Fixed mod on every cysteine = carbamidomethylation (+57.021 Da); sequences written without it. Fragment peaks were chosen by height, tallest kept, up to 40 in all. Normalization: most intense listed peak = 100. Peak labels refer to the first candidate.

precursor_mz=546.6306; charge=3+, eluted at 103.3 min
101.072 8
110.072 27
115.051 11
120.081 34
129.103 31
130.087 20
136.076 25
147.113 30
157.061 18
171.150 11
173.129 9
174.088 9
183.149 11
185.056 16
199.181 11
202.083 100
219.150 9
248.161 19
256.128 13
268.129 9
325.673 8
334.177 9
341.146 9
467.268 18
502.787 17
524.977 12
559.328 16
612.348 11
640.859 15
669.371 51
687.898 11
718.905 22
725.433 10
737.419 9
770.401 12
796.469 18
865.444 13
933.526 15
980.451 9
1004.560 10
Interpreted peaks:
  101.07 immonium Q
  110.07 immonium H
  129.10 y1-18
  130.09 y1-17
  136.08 immonium Y
  147.11 y1
  174.09 a2
  185.06 b2-17
  202.08 b2
  248.16 y2
  334.18 internal GYL
  341.15 b4-17
  467.27 y8^2
  502.79 y9^2
  559.33 y10^2
  612.35 y5
  640.86 y11^2
  669.37 y12^2
  718.91 y13^2
  725.43 y6
  796.47 y7
  933.53 y8
  1004.56 y9
Putative peptide: SNVGYLAHAIHQVTK
Match confidence: 99%
Modified residues: none
Chemical formula: C73H116N22O21
Error: +0.9 ppm
Matched intensity: 71%
Bonds covered: 11 of 14
From protein: Aspartate aminotransferase, mitochondrial (GOT2, P00505)
Taxon: Homo sapiens

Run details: Species: Homo sapiens. Experimental condition: method: Q Exactive, LC-MS/MS. Acquired with HCD fragmentation.